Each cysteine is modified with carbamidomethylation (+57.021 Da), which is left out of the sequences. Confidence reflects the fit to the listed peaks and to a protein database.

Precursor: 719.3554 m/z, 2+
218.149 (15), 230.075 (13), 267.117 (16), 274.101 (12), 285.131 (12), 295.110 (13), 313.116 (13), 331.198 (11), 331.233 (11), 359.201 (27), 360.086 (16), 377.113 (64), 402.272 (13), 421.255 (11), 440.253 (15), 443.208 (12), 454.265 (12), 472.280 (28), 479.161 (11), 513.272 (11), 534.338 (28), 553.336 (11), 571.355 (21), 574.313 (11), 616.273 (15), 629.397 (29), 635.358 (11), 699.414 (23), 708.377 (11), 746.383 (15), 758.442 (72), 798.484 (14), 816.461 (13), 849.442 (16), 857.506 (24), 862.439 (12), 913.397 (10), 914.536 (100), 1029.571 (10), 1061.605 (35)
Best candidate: DNM(+15.99)FGVEGGIALAK, confident
Molecular formula: C62H100N16O21S | Calculated monoisotopic mass: 1436.6970 Da | Precursor mass error: -0.5 ppm | Share of listed intensity explained: 55%
Fragment annotation:
- y(2), 218.149
- b(2), 230.075
- internal-M(+15.99)F-CO, 267.117
- internal-M(+15.99)F, 295.110
- b(3)-CH4SO, 313.116
- y(3), 331.233
- b(3)-NH3, 360.086
- b(3), 377.113
- y(4), 402.272
- b(6)-CH4SO, 616.273
- y(7), 629.397
- y(8), 758.442
- y(9), 857.506
- y(10), 914.536
- y(11), 1061.605

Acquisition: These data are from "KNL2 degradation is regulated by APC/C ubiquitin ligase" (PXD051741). The material is from Arabidopsis thaliana. Conditions of this sample: extract: IgG bead affinity purification, in-gel tryptic digest. The digesting enzyme was trypsin. The instrument used was maXis.